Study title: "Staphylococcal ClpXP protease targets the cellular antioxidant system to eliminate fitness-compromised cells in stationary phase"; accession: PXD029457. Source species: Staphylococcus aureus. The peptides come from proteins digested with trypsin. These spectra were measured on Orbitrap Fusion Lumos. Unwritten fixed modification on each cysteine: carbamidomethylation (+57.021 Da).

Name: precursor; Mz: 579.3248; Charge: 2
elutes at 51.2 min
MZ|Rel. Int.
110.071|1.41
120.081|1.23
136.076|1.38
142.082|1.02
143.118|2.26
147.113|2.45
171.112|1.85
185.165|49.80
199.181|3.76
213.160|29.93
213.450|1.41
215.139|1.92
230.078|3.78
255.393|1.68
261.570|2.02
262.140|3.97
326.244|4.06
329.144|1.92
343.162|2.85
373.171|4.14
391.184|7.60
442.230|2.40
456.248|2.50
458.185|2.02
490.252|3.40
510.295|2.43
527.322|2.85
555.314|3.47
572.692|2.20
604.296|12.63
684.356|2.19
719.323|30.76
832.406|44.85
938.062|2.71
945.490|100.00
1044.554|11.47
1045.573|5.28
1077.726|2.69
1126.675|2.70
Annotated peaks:
y1 147.113
y2 262.140
y3 391.184
y4 490.252
y5 604.296
y6 719.323
y7 832.406
y8 945.490
y9 1044.554
b2 213.160
b3 326.244
y3-H2O 373.171
a2 185.165
int. DN 230.078
int. DNV 329.144
int. LDN 343.162
int. LDNV 442.230
int. LLDN 456.248
int. DNVE 458.185
Peptide call: IVLLDNVEDK [very strong, 99%]
Modifications: none | Calculated monoisotopic mass: 1156.6340 Da | Error: +0.9 ppm | Intensity explained: 87% | Backbone bonds with an ion: 9 of 9 | Observed mass: 1156.635 Da | Order not fixed by the main ion series: none